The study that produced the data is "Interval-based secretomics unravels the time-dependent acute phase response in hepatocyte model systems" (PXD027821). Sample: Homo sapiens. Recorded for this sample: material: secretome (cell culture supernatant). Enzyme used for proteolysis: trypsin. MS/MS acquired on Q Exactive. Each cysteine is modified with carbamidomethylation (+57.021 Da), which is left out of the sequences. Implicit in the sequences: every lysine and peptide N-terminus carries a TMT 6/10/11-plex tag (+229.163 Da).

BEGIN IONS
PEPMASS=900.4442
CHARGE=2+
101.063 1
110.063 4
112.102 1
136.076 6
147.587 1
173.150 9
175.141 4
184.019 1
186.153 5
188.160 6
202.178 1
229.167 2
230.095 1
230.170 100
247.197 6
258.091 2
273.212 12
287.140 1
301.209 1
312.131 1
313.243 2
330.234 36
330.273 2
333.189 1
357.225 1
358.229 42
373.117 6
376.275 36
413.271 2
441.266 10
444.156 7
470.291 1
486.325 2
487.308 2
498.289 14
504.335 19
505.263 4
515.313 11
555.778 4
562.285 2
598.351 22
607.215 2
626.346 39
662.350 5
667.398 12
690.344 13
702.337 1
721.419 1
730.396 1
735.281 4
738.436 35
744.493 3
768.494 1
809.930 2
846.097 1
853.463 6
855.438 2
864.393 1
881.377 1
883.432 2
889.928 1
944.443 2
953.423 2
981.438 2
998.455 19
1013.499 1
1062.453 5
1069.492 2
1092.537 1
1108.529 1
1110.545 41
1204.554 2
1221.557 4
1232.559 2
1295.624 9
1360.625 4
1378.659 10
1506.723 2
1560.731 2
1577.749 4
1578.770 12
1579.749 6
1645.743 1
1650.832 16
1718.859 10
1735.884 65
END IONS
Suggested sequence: QM[+15.9949]GQPCDAYQK
Confidence: almost certain
Chemical formula: C70[13C]8H124N18[15N]2O24S2; Calculated monoisotopic mass: 1798.8748 Da; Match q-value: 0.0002; Protein's organism: Homo sapiens
Ion assignments: 376.275: y(1); 504.335: y(2); 667.398: y(3); 738.436: y(4); 853.463: y(5); 1013.499: y(6); 1110.545: y(7); 555.778: y(7)++; 1295.624: y(9); 358.229: b(1); 505.263: b(2); 562.285: b(3); 690.344: b(4); 1062.453: b(7); 486.325: y(2)-H2O; 487.308: y(2)-NH3; 1092.537: y(7)-H2O; 1378.659: y(10)-CH4SO; 441.266: b(2)-CH4SO; 498.289: b(3)-CH4SO; 626.346: b(4)-CH4SO; 883.432: b(6)-CH4SO; 998.455: b(7)-CH4SO; 1069.492: b(8)-CH4SO; 1232.559: b(9)-CH4SO; 330.234: a(1); 662.350: a(4); 373.117: internal PCD; 444.156: internal PCDA; 607.215: internal PCDAY; 735.281: internal PCDAYQ; 136.076: immonium Y; 230.170: whole tag